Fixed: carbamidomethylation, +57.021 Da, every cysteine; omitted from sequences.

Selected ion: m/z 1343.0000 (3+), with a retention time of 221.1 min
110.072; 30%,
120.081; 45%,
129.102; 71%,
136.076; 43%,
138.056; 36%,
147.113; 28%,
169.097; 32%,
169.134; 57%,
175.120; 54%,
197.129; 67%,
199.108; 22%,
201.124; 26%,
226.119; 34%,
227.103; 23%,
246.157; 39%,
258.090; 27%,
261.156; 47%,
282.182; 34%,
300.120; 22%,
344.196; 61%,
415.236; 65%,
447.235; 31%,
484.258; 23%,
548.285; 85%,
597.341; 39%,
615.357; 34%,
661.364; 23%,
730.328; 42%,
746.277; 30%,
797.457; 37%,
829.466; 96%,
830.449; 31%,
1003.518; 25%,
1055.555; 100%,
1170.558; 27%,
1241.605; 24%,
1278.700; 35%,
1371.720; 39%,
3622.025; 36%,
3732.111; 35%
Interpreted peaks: 147.113 = y1 +K | 261.156 = y2 +N | 447.235 = y3 +W | 548.285 = y4 +T | 661.364 = y5 +I | 829.466 = y7 +PA | 415.236 = y7(2+) | 1055.555 = y9 +PE | 1241.605 = y11 +GE | 201.124 = b2 +VT | 615.357 = b6 | 129.102 = y1-18 | 597.341 = b6-18 | 797.457 = b8-18 | 169.097 = internal PA | 169.134 = internal PV-28 | 197.129 = internal PV | 199.108 = internal TP | 227.103 = internal EP | 258.090 = internal PC | 282.182 = internal PAI | 300.120 = internal PSD | 344.196 = internal PVF | 120.081 = immonium F
Putative peptide: VTPVFASIPSDTTVEVGANVQLPCSSQGEPEPAITWNK selected as M+1
Probability correct: 0.80
Measured neutral mass: 4025.978 Da (M+1 peak)

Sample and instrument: The sample was prepared from Homo sapiens. The sample: strain: HUVEC (primary human umbilical vein endothelial cells); material: endothelial cells; treatment: interleukin 1-beta; extract: nuclear protein fraction; method: label-free DDA, Q Exactive. The enzyme used for digestion was trypsin. Fragmentation: HCD.